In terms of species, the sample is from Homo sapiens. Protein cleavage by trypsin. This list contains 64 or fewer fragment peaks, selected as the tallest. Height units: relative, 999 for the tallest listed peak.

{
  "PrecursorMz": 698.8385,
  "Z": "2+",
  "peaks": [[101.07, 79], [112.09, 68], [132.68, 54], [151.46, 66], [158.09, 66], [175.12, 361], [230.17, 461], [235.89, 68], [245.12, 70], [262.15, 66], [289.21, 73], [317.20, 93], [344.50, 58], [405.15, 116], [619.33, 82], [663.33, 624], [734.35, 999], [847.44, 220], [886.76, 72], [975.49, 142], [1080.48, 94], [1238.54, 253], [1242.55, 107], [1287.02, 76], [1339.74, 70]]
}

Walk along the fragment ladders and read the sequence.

The precursor at m/z 698.8385, charge 2+, has a neutral mass of 1395.662 Da.

y series, read from the C-terminus, beginning at water plus a proton (19.018):
y1 175.12: +156.10 = R
y2 262.15: +87.03 = S
y 663.33: +401.18 = residues not identified by this step
y 1080.48: +417.15 = residues not identified by this step
Last y ion to MH+: 316.19 = S with the terminal +229.16

For the b series, read from the N-terminus and start from a proton (1.007):
b1 317.20: +316.19 = S with the terminal +229.16
b 619.33: +302.13 = residues not identified by this step
b 734.35: +115.02 = D
b 847.44: +113.09 = L/I
b 975.49: +128.05 = Q
Taking water and the last b ion from MH+ leaves 403.17 = residues not identified by this step

b 975.49 plus y 262.15 differs from the neutral mass plus two protons by 160.04 = C(+57.02)

Sequence with mass gaps: (tmt)-S{302.13}DLQC(cam)SR. I and L are not distinguished.

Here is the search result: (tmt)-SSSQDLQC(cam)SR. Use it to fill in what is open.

302.13 = SSQ (calculated 302.123)
Whole peptide: calculated 1395.662 Da, measured 1395.662.

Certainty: 99%
Matched peaks:
734.35: b5
663.33: y5
230.17: cleaved tag
175.12: y1
847.44: b6
975.49: b7
405.15: y3-NH3
1080.48: y9
317.20: b1
619.33: b4
101.07: imm Q
289.21: a1
245.12: y2-NH3
112.09: imm R-NH3
262.15: y2
158.09: y1-NH3